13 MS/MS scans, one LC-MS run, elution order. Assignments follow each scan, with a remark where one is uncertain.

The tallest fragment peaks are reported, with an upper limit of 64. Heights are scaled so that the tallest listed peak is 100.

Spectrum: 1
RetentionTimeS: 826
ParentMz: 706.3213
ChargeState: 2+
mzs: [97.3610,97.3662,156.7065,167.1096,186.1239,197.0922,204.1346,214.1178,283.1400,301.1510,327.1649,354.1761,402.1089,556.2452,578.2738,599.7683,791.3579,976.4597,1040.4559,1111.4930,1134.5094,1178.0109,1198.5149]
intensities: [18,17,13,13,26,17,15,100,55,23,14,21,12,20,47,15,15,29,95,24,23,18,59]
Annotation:
| m/z | ion |
|---|---|
| 204.1346 | y2 |
| 578.2738 | y6 |
| 1040.4559 | y10 |
| 1111.4930 | y11 |
| 556.2452 | y11²⁺ |
| 1198.5149 | y12 |
| 599.7683 | y12²⁺ |
| 214.1178 | b2 |
| 301.1510 | b3 |
| 976.4597 | y10-CH4SO |
| 197.0922 | b2-NH3 |
| 283.1400 | b3-H2O |
| 354.1761 | b4-H2O |
| 186.1239 | a2 |
First choice: VNSAN[Deamidated]SLM[Oxidation]SDTAGK
Chance of being right: 0.85
PTMs: deamidation on N5 and oxidation on M8; Elemental formula: C55H94N16O25S; Cleavages seen: 5 of 13; Source protein: fructose-bisphosphate aldolase (Pden_1920, A1B3C0)

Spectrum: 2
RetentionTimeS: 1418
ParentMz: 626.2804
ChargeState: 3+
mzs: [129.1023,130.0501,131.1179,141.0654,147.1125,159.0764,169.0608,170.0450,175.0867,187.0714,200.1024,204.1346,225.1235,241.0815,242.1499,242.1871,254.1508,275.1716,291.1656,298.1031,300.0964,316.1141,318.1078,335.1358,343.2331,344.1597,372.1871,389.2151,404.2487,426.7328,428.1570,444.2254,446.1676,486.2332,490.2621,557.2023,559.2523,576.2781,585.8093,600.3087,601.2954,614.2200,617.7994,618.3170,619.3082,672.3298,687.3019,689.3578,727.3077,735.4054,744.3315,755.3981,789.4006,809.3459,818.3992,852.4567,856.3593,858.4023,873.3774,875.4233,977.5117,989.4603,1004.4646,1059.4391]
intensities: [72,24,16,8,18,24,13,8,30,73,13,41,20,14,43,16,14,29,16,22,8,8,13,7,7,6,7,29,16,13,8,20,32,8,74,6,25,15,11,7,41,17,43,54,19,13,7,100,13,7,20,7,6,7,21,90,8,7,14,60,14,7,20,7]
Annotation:
| m/z | ion |
|---|---|
| 147.1125 | y1 |
| 204.1346 | y2 |
| 275.1716 | y3 |
| 389.2151 | y4 |
| 490.2621 | y5 |
| 618.3170 | y6 |
| 689.3578 | y7 |
| 818.3992 | y8 |
| 875.4233 | y9 |
| 1004.4646 | y10 |
| 242.1499 | b2 |
| 444.2254 | b3 |
| 559.2523 | b4 |
| 744.3315 | b6 |
| 873.3774 | b7 |
| 1059.4391 | b9 |
| 129.1023 | y1-H2O |
| 372.1871 | y4-NH3 |
| 600.3087 | y6-H2O |
| 601.2954 | y6-NH3 |
| 672.3298 | y7-NH3 |
| 858.4023 | y9-NH3 |
| 809.3459 | y15-H2O²⁺ |
| 225.1235 | b2-NH3 |
| 727.3077 | b6-NH3 |
| 159.0764 | int GE-CO |
| 169.0608 | int GE-H2O |
| 187.0714 | int GE |
| 200.1024 | int AQ |
| 298.1031 | int GEE-H2O |
| 316.1141 | int GEE |
| 318.1078 | int W[Oxidation]D |
| 344.1597 | int QTN |
| 446.1676 | int QW[Oxidation]D |
First choice: LQW[Oxidation]DQGEEGEAQTNAGK
Chance of being right: 0.90
PTMs: oxidation on W3; Elemental formula: C77H117N23O32; Cleavages seen: 14 of 16; Source protein: Outer membrane porin (Pden_2763, A1B5Q3)

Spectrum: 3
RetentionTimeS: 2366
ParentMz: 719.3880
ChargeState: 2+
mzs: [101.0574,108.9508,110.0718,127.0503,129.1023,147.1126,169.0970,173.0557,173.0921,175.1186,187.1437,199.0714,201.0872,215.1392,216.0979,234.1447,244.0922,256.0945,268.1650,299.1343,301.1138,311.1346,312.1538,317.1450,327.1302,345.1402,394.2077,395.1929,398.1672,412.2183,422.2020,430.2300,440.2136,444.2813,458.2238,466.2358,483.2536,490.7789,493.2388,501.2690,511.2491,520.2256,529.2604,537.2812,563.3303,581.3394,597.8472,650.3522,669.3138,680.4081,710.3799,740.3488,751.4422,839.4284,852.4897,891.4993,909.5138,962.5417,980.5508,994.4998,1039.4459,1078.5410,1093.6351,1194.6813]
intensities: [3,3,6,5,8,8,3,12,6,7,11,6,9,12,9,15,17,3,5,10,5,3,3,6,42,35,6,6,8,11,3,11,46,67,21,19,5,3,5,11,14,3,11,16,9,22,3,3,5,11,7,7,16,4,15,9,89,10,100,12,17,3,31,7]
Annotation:
| m/z | ion |
|---|---|
| 147.1126 | y1 |
| 234.1447 | y2 |
| 444.2813 | y4 |
| 581.3394 | y5 |
| 680.4081 | y6 |
| 751.4422 | y7 |
| 852.4897 | y8 |
| 909.5138 | y9 |
| 980.5508 | y10 |
| 490.7789 | y10²⁺ |
| 1093.6351 | y11 |
| 1194.6813 | y12 |
| 597.8472 | y12²⁺ |
| 173.0557 | b2 |
| 244.0922 | b3 |
| 345.1402 | b4 |
| 458.2238 | b5 |
| 529.2604 | b6 |
| 994.4998 | b11 |
| 129.1023 | y1-H2O |
| 563.3303 | y5-H2O |
| 891.4993 | y9-H2O |
| 962.5417 | y10-H2O |
| 327.1302 | b4-H2O |
| 440.2136 | b5-H2O |
| 511.2491 | b6-H2O |
| 669.3138 | b8-H2O |
| 740.3488 | b9-H2O |
| 839.4284 | b10-H2O |
| 216.0979 | a3 |
| 317.1450 | a4 |
| 430.2300 | a5 |
| 501.2690 | a6 |
| 710.3799 | parent-H2O²⁺ |
| 173.0921 | int AT |
| 187.1437 | int TL-CO |
| 215.1392 | int TL |
| 110.0718 | imm H |
First choice: N[Deamidated]GATLAGTAVHPLSK
Chance of being right: 0.99
PTMs: deamidation on N1; Elemental formula: C62H104N18O21; Cleavages seen: 12 of 14; Source protein: Amino acid/amide ABC transporter substrate-binding protein, HAAT family (Pden_3957, A1B929)

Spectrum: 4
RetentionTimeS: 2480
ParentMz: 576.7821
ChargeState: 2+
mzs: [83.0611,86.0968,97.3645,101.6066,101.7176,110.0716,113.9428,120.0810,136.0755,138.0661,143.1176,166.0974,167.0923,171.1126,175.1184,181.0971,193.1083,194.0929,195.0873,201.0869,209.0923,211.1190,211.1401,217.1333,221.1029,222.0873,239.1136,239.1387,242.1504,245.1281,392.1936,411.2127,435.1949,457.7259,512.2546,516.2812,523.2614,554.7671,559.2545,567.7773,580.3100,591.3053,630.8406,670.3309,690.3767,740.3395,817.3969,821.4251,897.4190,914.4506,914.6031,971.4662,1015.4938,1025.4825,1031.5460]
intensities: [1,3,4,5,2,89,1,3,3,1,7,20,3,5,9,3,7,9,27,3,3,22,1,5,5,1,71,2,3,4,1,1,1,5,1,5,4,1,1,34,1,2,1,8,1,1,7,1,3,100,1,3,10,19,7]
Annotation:
| m/z | ion |
|---|---|
| 175.1184 | y1 |
| 523.2614 | y4 |
| 670.3309 | y5 |
| 817.3969 | y6 |
| 914.4506 | y7 |
| 457.7259 | y7²⁺ |
| 1015.4938 | y8 |
| 239.1136 | b2 |
| 435.1949 | y3-NH3 |
| 897.4190 | y7-NH3 |
| 221.1029 | b2-H2O |
| 211.1190 | a2 |
| 567.7773 | parent-H2O²⁺ |
| 217.1333 | int PF-CO |
| 245.1281 | int PF |
| 392.1936 | int PFF |
| 740.3395 | int PFFANY |
| 110.0716 | imm H |
| 120.0810 | imm F |
| 136.0755 | imm Y |
First choice: HTPFFANYR
Chance of being right: 0.99
PTMs: none; Elemental formula: C55H73N15O13; Cleavages seen: 6 of 8; Source protein: Elongation factor Tu (tuf1, A1B002)

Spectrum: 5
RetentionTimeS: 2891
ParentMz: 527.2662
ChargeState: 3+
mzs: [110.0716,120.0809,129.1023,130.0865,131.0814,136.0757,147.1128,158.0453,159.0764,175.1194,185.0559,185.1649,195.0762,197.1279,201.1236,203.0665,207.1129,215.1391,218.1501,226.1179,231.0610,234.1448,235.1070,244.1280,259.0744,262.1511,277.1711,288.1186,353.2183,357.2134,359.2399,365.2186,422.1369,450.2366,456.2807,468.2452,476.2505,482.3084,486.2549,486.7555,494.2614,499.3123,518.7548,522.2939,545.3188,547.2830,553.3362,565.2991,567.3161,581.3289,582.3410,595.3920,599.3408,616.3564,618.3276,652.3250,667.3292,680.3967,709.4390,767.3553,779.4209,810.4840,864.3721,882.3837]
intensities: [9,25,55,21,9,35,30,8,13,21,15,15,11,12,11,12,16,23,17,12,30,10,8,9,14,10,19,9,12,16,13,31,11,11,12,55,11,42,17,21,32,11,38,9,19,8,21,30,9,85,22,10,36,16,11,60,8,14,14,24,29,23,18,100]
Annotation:
| m/z | ion |
|---|---|
| 147.1128 | y1 |
| 218.1501 | y2 |
| 365.2186 | y3 |
| 494.2614 | y4 |
| 565.2991 | y5 |
| 652.3250 | y6 |
| 767.3553 | y7 |
| 882.3837 | y8 |
| 486.2549 | b4 |
| 599.3408 | b5 |
| 129.1023 | y1-H2O |
| 130.0865 | y1-NH3 |
| 201.1236 | y2-NH3 |
| 476.2505 | y4-H2O |
| 547.2830 | y5-H2O |
| 864.3721 | y8-H2O |
| 353.2183 | b3-H2O |
| 468.2452 | b4-H2O |
| 581.3289 | b5-H2O |
| 680.3967 | b6-H2O |
| 215.1391 | a2 |
| 131.0814 | int SA-CO |
| 159.0764 | int SA |
| 185.0559 | int DS-H2O |
| 203.0665 | int DS |
| 231.0610 | int N[Deamidated]D |
| 244.1280 | int KD |
| 288.1186 | int SAE |
| 357.2134 | int IKD |
| 456.2807 | int KDIV |
| 120.0809 | imm F |
First choice: EIKDIVN[Deamidated]DSAEFAK
Chance of being right: 0.99
PTMs: deamidation on N7; Elemental formula: C69H110N16O26; Cleavages seen: 10 of 13; Source protein: Pyruvate dehydrogenase E1 component subunit alpha (pdhA, A1B8W4)

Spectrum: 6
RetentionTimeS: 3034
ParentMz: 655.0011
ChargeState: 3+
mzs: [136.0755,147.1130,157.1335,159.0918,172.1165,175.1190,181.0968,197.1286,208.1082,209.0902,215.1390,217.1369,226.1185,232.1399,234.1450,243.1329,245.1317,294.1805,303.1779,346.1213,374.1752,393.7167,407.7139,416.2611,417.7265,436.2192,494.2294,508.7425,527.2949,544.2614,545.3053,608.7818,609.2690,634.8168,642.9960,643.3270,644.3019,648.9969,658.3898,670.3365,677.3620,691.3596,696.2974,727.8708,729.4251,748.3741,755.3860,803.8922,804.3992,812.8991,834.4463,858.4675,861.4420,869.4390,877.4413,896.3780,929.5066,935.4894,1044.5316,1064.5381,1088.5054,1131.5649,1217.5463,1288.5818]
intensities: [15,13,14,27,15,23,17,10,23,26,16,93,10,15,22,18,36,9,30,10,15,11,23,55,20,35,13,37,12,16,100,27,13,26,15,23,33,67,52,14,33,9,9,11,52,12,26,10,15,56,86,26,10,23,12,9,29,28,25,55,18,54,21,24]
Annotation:
| m/z | ion |
|---|---|
| 175.1190 | y1 |
| 232.1399 | y2 |
| 303.1779 | y3 |
| 416.2611 | y4 |
| 545.3053 | y5 |
| 658.3898 | y6 |
| 729.4251 | y7 |
| 858.4675 | y8 |
| 929.5066 | y9 |
| 1044.5316 | y10 |
| 1131.5649 | y11 |
| 634.8168 | y12²⁺ |
| 670.3365 | y13²⁺ |
| 755.3860 | y15²⁺ |
| 812.8991 | y16²⁺ |
| 869.4390 | y17²⁺ |
| 226.1185 | b2 |
| 527.2949 | y5-H2O |
| 803.8922 | y16-H2O²⁺ |
| 208.1082 | b2-H2O |
| 209.0902 | b2-NH3 |
| 436.2192 | b4-H2O |
| 494.2294 | b5-NH3 |
| 677.3620 | b7-H2O |
| 407.7139 | b8-H2O²⁺ |
| 508.7425 | b10-H2O²⁺ |
| 1088.5054 | b11-NH3 |
| 544.2614 | b11-H2O²⁺ |
| 1217.5463 | b12-NH3 |
| 608.7818 | b12-H2O²⁺ |
| 609.2690 | b12-NH3²⁺ |
| 1288.5818 | b13-NH3 |
| 644.3019 | b13-H2O²⁺ |
| 648.9969 | parent-H2O³⁺ |
| 215.1390 | int IE-CO |
| 243.1329 | int IE |
| 804.3992 | y16-H2O²⁺ M+1 |
First choice: QPIN[Deamidated]GIAHSDAEAIEIAGR
Chance of being right: 0.90
PTMs: deamidation on N4; Elemental formula: C83H135N25O30; Cleavages seen: 16 of 18; Source protein: Carbamoyl phosphate synthase large chain (carB, A1B380)

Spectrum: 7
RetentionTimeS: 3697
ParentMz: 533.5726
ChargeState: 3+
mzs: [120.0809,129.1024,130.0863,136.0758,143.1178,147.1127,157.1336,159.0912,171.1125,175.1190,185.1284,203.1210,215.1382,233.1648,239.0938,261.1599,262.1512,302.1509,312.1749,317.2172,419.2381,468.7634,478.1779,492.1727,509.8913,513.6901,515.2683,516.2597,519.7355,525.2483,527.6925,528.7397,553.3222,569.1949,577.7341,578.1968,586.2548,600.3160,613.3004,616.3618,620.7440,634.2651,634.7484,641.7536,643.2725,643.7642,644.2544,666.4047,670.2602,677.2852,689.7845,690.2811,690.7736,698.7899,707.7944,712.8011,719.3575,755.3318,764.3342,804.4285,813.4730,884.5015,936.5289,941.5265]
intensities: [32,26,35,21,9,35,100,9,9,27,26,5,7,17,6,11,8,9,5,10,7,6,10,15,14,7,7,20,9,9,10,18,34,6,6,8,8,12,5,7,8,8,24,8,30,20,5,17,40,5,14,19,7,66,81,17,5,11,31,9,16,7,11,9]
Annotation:
| m/z | ion |
|---|---|
| 147.1127 | y1 |
| 317.2172 | y3 |
| 616.3618 | y6 |
| 528.7397 | y10²⁺ |
| 586.2548 | y11²⁺ |
| 643.2725 | y12²⁺ |
| 707.7944 | y13²⁺ |
| 764.3342 | y14²⁺ |
| 509.8913 | y14³⁺ |
| 185.1284 | b2 |
| 129.1024 | y1-H2O |
| 130.0863 | y1-NH3 |
| 519.7355 | y10-H2O²⁺ |
| 577.7341 | y11-NH3²⁺ |
| 634.2651 | y12-H2O²⁺ |
| 698.7899 | y13-H2O²⁺ |
| 755.3318 | y14-H2O²⁺ |
| 157.1336 | a2 |
| 143.1178 | int AV-CO |
| 171.1125 | int AV |
First choice: ALENDAMAEAVEGIK, carrying a calcium ion in place of two protons (+37.947 Da) at an undetermined site
Chance of being right: 0.90
Source protein: 30S ribosomal protein S1 (Pden_3786, A1B8K8)

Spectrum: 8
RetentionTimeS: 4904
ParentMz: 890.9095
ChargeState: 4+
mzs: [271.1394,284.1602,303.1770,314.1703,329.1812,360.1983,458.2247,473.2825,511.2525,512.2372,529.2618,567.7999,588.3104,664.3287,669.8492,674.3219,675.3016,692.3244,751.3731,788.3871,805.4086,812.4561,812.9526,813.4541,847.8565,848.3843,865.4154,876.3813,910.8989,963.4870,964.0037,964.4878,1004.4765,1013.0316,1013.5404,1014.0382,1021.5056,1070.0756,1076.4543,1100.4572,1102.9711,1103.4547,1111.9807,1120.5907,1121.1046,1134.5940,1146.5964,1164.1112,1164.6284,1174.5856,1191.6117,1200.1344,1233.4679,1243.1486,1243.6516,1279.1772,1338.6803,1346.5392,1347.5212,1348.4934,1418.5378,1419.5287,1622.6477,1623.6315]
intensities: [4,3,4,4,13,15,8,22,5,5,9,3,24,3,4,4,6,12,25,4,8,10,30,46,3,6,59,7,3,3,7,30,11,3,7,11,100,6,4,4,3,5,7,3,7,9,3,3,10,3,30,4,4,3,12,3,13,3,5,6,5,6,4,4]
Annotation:
| m/z | ion |
|---|---|
| 303.1770 | y3 |
| 360.1983 | y4 |
| 473.2825 | y5 |
| 588.3104 | y6 |
| 751.3731 | y7 |
| 865.4154 | y8 |
| 964.4878 | y9 |
| 1021.5056 | y10 |
| 511.2525 | y10²⁺ |
| 1134.5940 | y11 |
| 567.7999 | y11²⁺ |
| 1191.6117 | y12 |
| 1338.6803 | y13 |
| 669.8492 | y13²⁺ |
| 329.1812 | b3 |
| 458.2247 | b4 |
| 529.2618 | b5 |
| 692.3244 | b6 |
| 805.4086 | b7 |
| 910.8989 | b16²⁺ |
| 1076.4543 | b19²⁺ |
| 1111.9807 | b20²⁺ |
| 848.3843 | y8-NH3 |
| 1004.4765 | y10-NH3 |
| 1174.5856 | y12-NH3 |
| 512.2372 | b5-NH3 |
| 675.3016 | b6-NH3 |
| 788.3871 | b7-NH3 |
| 1102.9711 | b20-H2O²⁺ |
| 1103.4547 | b20-NH3²⁺ |
| 664.3287 | a6 |
| 271.1394 | int GVN |
| 314.1703 | int LEA |
First choice: TNLEAYIANNDRDSNETDN[Deamidated]AFGIGVNYDLGGAR
Chance of being right: 0.25
Competing matches: TNLEAYIANNDR[Deamidated]DSNETDNAFGIGVNYDLGGAR (0.25); TNLEAYIANNDRDSN[Deamidated]ETDNAFGIGVNYDLGGAR (0.15); TNLEAYIAN[Deamidated]NDRDSNETDNAFGIGVNYDLGGAR (0.15)
Too few site-determining ions to place the modification firmly.

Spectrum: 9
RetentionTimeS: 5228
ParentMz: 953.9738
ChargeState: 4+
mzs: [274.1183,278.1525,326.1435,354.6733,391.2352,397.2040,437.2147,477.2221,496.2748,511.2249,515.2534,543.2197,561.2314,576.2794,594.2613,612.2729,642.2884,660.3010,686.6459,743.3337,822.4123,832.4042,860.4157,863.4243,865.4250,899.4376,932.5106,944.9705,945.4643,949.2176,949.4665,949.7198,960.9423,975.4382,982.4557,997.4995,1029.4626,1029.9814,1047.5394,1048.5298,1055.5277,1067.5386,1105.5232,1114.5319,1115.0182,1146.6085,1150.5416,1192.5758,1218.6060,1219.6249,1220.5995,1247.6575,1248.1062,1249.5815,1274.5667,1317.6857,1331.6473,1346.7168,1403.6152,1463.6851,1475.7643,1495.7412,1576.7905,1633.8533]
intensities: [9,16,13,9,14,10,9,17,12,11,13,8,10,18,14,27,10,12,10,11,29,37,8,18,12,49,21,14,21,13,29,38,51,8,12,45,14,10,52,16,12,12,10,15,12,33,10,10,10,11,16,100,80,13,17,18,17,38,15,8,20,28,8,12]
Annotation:
| m/z | ion |
|---|---|
| 437.2147 | y3 |
| 354.6733 | y5²⁺ |
| 576.2794 | y10²⁺ |
| 960.9423 | y17²⁺ |
| 1029.4626 | y18²⁺ |
| 686.6459 | y18³⁺ |
| 1114.5319 | y20²⁺ |
| 1248.1062 | y23²⁺ |
| 832.4042 | y23³⁺ |
| 865.4250 | y24³⁺ |
| 1495.7412 | y28²⁺ |
| 997.4995 | y28³⁺ |
| 1067.5386 | y30³⁺ |
| 326.1435 | b3 |
| 511.2249 | b5 |
| 612.2729 | b6 |
| 822.4123 | b8 |
| 1105.5232 | b11 |
| 1218.6060 | b12 |
| 1317.6857 | b13 |
| 594.2613 | b6-H2O |
| 949.2176 | parent-H2O⁴⁺ |
| 949.4665 | parent-NH3⁴⁺ |
| 496.2748 | int PEGLV |
| 949.7198 | parent-NH3⁴⁺ M+1 |
First choice: THSANTPIPEGLVPVAGLHPESPIMDSLGADRDFDR isolated at M+1
Chance of being right: 0.90
PTMs: none; Elemental formula: C165H259N47O55S; Cleavages seen: 13 of 35; Source protein: Uncharacterized protein (Pden_1366, A1B1S3)

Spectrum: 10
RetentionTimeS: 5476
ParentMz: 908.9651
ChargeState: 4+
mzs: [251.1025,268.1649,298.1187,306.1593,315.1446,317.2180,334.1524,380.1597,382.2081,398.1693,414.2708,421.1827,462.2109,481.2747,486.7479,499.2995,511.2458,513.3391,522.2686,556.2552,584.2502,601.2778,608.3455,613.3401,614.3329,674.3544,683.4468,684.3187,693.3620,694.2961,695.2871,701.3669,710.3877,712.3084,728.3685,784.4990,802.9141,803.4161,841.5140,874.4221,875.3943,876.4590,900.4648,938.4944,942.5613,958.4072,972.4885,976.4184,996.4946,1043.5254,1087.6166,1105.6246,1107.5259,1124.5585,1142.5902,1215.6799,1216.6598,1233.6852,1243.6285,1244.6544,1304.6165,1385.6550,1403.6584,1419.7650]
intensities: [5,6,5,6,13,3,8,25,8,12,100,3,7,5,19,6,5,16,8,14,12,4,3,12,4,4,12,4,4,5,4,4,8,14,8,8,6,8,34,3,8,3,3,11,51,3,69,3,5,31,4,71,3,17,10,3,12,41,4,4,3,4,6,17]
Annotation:
| m/z | ion |
|---|---|
| 499.2995 | y4 |
| 613.3401 | y5 |
| 728.3685 | y6 |
| 972.4885 | y8 |
| 486.7479 | y8²⁺ |
| 1043.5254 | y9 |
| 522.2686 | y9²⁺ |
| 1142.5902 | y10 |
| 1243.6285 | y11 |
| 398.1693 | b4 |
| 511.2458 | b5 |
| 996.4946 | b9 |
| 1124.5585 | b10 |
| 802.9141 | b15²⁺ |
| 1244.6544 | y23-H2O²⁺ |
| 380.1597 | b4-H2O |
| 1107.5259 | b10-NH3 |
| 268.1649 | int PGL |
| 382.2081 | int PGLN |
| 481.2747 | int PGLNV |
| 803.4161 | b15²⁺ M+1 |
First choice: ADPNLKLDEQPGLNVGYLAYNTTVAPFDNPQVR isolated at M+3
Chance of being right: 0.90
PTMs: none; Elemental formula: C162H249N43O52; Cleavages seen: 12 of 32; Source protein: Extracellular solute-binding protein, family 5 (Pden_1671, A1B2M4)

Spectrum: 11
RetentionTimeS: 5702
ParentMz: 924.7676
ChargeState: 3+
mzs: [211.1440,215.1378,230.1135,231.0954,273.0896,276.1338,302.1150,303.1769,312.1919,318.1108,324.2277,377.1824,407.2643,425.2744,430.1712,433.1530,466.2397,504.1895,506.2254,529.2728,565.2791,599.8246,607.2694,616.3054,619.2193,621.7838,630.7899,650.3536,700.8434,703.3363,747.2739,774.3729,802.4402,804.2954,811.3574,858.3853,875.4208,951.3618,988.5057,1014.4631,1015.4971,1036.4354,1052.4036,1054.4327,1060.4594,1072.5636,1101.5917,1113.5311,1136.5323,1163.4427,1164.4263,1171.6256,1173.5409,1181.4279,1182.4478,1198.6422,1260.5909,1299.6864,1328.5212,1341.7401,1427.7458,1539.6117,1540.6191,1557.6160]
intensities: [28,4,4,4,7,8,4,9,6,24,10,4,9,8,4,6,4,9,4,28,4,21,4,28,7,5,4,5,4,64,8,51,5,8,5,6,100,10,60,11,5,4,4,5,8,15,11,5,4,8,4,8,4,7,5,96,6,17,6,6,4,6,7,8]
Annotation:
| m/z | ion |
|---|---|
| 303.1769 | y3 |
| 529.2728 | y5 |
| 616.3054 | y6 |
| 703.3363 | y7 |
| 774.3729 | y8 |
| 875.4208 | y9 |
| 988.5057 | y10 |
| 1101.5917 | y11 |
| 318.1108 | b3 |
| 504.1895 | b4 |
| 619.2193 | b5 |
| 747.2739 | b6 |
| 804.2954 | b7 |
| 951.3618 | b8 |
| 1052.4036 | b9 |
| 1328.5212 | b11 |
| 1557.6160 | b13 |
| 858.3853 | y9-NH3 |
| 1163.4427 | b10-H2O |
| 1164.4263 | b10-NH3 |
| 1539.6117 | b13-H2O |
| 215.1378 | int IT |
| 230.1135 | int QT |
| 231.0954 | int TE |
| 276.1338 | int FQ |
| 302.1150 | int WD |
| 377.1824 | int FQT |
| 430.1712 | int WDQ |
| 433.1530 | int MWD |
| 506.2254 | int TEFQ |
| 1540.6191 | b13-H2O M+1 |
First choice: DAMWDQGFTEFQTP[Oxidation]IITASSPEGAR isolated at M+1
Chance of being right: 0.85
PTMs: oxidation on P14; Elemental formula: C121H179N31O42S; Cleavages seen: 17 of 24; Source protein: Aspartate--tRNA(Asp/Asn) ligase (aspS, A1B431)

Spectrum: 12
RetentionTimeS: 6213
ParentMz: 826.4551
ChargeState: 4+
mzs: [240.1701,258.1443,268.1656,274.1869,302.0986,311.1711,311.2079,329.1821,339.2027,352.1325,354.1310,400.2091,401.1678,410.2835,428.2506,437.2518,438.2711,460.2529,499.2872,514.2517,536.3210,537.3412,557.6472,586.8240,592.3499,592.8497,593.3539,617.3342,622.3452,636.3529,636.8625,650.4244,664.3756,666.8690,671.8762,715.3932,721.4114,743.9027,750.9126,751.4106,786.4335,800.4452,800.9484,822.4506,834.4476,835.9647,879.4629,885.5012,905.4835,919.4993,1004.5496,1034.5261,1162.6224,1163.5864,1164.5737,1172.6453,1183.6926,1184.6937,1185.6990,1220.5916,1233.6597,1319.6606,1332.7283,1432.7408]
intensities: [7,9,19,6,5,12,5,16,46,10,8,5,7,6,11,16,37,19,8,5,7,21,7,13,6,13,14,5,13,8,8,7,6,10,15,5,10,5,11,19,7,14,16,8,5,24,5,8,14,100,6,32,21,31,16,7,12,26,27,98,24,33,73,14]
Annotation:
| m/z | ion |
|---|---|
| 274.1869 | y2 |
| 437.2518 | y3 |
| 536.3210 | y4 |
| 664.3756 | y5 |
| 751.4106 | y6 |
| 822.4506 | y7 |
| 919.4993 | y8 |
| 460.2529 | y8²⁺ |
| 1034.5261 | y9 |
| 1220.5916 | y11 |
| 1319.6606 | y12 |
| 1432.7408 | y13 |
| 258.1443 | b3 |
| 329.1821 | b4 |
| 428.2506 | b5 |
| 499.2872 | b6 |
| 1233.6597 | b14 |
| 617.3342 | b14²⁺ |
| 1332.7283 | b15 |
| 666.8690 | b15²⁺ |
| 715.3932 | b16²⁺ |
| 743.9027 | b17²⁺ |
| 800.4452 | b18²⁺ |
| 835.9647 | b19²⁺ |
| 885.5012 | b20²⁺ |
| 1172.6453 | y23-NH3²⁺ |
| 311.1711 | b4-H2O |
| 268.1656 | int PGL |
| 302.0986 | int GED |
| 339.2027 | int PGLA |
| 401.1678 | int VGED |
| 438.2711 | int PGLAV |
| 537.3412 | int PGLAVV |
| 800.9484 | b18²⁺ M+1 |
First choice: VASAVAGLEAAHGVVPGLAVVLVGEDPASQVYVR isolated at M+2
Chance of being right: 0.99
PTMs: none; Elemental formula: C148H242N40O45; Cleavages seen: 22 of 33

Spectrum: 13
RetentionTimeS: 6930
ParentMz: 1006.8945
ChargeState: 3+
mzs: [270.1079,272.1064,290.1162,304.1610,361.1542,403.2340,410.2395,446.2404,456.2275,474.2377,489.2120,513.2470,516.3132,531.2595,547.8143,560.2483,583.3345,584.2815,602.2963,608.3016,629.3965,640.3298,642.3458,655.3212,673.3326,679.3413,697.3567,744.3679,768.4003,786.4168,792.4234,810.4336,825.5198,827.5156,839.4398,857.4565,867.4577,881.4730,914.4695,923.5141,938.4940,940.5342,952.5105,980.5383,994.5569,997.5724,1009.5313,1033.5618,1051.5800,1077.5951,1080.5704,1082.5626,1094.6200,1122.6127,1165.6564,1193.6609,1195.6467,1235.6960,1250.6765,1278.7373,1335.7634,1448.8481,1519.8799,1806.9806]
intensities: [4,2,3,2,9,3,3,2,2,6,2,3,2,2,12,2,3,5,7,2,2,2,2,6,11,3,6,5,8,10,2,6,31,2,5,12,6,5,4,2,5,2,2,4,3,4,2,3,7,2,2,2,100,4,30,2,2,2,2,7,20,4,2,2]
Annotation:
| m/z | ion |
|---|---|
| 304.1610 | y2 |
| 403.2340 | y3 |
| 516.3132 | y4 |
| 629.3965 | y5 |
| 825.5198 | y7 |
| 997.5724 | y9 |
| 1094.6200 | y10 |
| 547.8143 | y10²⁺ |
| 1165.6564 | y11 |
| 583.3345 | y11²⁺ |
| 1278.7373 | y12 |
| 1335.7634 | y13 |
| 1448.8481 | y14 |
| 1519.8799 | y15 |
| 1806.9806 | y18 |
| 290.1162 | b3 |
| 361.1542 | b4 |
| 474.2377 | b5 |
| 531.2595 | b6 |
| 602.2963 | b7 |
| 673.3326 | b8 |
| 786.4168 | b9 |
| 857.4565 | b10 |
| 914.4695 | b11 |
| 923.5141 | y8-NH3 |
| 980.5383 | y9-NH3 |
| 1077.5951 | y10-NH3 |
| 272.1064 | b3-H2O |
| 456.2275 | b5-H2O |
| 513.2470 | b6-H2O |
| 584.2815 | b7-H2O |
| 655.3212 | b8-H2O |
| 768.4003 | b9-H2O |
| 839.4398 | b10-H2O |
| 446.2404 | a5 |
| 270.1079 | int PGD |
First choice: ASMAIGAALAGP[Oxidation]ALASEALGLAPGDPVLLVER isolated at M+1
Chance of being right: 0.90
PTMs: oxidation on P12; Elemental formula: C133H225N35O42S; Cleavages seen: 22 of 31; Source protein: Transcriptional regulator, GntR family (Pden_2105, A1B3V3)

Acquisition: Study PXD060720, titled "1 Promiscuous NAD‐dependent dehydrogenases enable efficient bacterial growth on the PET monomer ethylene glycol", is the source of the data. The biological material was derived from Paracoccus denitrificans SD1. The sample was digested using trypsin. Instrument = Orbitrap Exploris 480; fragmentation = HCD.